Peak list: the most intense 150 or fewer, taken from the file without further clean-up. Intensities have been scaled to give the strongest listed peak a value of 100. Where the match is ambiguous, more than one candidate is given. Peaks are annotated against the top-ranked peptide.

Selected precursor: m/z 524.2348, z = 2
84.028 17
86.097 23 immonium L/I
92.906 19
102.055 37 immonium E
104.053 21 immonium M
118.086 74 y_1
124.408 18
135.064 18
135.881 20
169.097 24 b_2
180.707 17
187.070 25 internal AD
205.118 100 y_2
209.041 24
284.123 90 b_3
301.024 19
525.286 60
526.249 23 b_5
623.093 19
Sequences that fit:
#1 PADLEMGESV	99%
Modified residues: none; Elemental formula: C43H70N10O18S; Monoisotopic mass: 1046.4590 Da; Error: -3.8 ppm; Matched intensity: 64%; Cleavages seen: 5 of 9; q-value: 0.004; Source protein: Uncharacterized protein (NITMOv2_0848, A0A0K2G8J3); Organism: Nitrospira moscoviensis; Neutral mass: 1046.455 Da; Order not fixed by the main ion series: P1-A2, L4-E5, M6-E8

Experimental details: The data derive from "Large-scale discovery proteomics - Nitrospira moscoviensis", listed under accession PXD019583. Sample from Nitrospira moscoviensis. Sample details: run type: fraction series; strain: M-1; genome: NZ_CP011801.1; material: cells; medium: NOB mineral salts medium with nitrite; setting: membrane bioreactor, steady state; extract: soluble protein fraction, high pH reversed-phase fractionated; fraction: high pH fraction 1. The digest was prepared with trypsin. Instrument = Q Exactive.